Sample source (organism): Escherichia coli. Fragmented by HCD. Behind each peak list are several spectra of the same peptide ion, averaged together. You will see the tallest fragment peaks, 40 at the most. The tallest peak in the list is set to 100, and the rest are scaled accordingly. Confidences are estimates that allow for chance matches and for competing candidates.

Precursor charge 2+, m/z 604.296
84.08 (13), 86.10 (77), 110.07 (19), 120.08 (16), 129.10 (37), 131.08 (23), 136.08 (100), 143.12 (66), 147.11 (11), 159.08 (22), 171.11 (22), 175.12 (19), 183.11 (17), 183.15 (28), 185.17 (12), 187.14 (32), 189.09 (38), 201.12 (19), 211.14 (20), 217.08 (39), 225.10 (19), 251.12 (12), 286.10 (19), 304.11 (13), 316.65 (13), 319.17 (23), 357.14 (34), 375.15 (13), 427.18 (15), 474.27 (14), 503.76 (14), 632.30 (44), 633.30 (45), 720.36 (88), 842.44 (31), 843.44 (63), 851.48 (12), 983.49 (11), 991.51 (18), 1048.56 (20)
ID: SESAIPAEQF(deam)K
Probability correct: 0.99
Molecular formula: C53H82N12O20
Monoisotopic mass: 1206.5768 Da
Backbone bonds with an ion: 5 of 10
Protein: Small ribosomal subunit protein bS1 (rpsA, P0AG67)
Residues: 44-54
Annotated peaks:
84.08: Imm-K-NH3
86.10: Imm-L/I
120.08: Imm-F
129.10: y1-H2O
147.11: y1
189.09: a2
217.08: b2
286.10: b3-H2O
304.11: b3
357.14: b4-H2O
375.15: b4
720.36: y6
991.51: y9